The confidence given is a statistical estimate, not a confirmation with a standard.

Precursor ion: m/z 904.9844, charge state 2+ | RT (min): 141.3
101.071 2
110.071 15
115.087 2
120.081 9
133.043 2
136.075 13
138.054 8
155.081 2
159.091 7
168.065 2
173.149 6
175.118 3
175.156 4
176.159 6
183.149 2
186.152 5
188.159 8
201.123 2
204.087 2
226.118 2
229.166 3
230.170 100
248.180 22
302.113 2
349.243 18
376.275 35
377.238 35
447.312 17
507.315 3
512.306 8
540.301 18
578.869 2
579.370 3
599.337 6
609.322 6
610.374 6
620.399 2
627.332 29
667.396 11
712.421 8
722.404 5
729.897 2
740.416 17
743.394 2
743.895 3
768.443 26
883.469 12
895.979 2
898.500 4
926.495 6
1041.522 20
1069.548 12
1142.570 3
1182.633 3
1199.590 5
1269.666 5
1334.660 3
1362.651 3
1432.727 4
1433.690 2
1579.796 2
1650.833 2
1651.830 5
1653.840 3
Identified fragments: imm(F) at 120.081, imm(Y) at 136.075, imm(W) at 159.091, int. SL at 201.123, whole tag at 230.170, int. WD at 302.113, a1+ at 349.243, y1+ at 376.275, b1+ at 377.238, y2+ at 447.312, a2+ at 512.306, b2+ at 540.301, a3+ at 599.337, b3-H2O+ at 609.322, y3+ at 610.374, b3+ at 627.332, y4+ at 667.396, a4+ at 712.421, b4-H2O+ at 722.404, b4+ at 740.416, y5+ at 768.443, y6+ at 883.469, parent-H2O++ at 895.979, a5+ at 898.500, b5+ at 926.495, b6+ at 1041.522, y7+ at 1069.548, b7+ at 1142.570, y8+ at 1182.633, b8+ at 1199.590, y9+ at 1269.666, a9+ at 1334.660, b9+ at 1362.651, y10+ at 1432.727, b10+ at 1433.690
Proposed peptide: (+229.16)-FYSLWDTGYAK(+229.16) 99%
Chemical formula: C82[13C]8H127N15[15N]2O22; Precursor mass error: -0.5 ppm; Explained intensity: 79%; Backbone bonds with an ion: 10 of 10; Protein: Dolichyl-diphosphooligosaccharide--protein glycosyltransferase subunit STT3B (Stt3b, Q3TDQ1); Order taken from the database: none

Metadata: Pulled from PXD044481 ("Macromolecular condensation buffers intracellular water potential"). The origin of the sample is Mus musculus. Sample conditions: material: primary lung fibroblasts; tmt channels: control, hypoosmotic, hyperosmotic, low temperature, high temperature (duplicates) mixed in one run. Digest: trypsin. Recorded with HCD fragmentation (instrument: Q Exactive).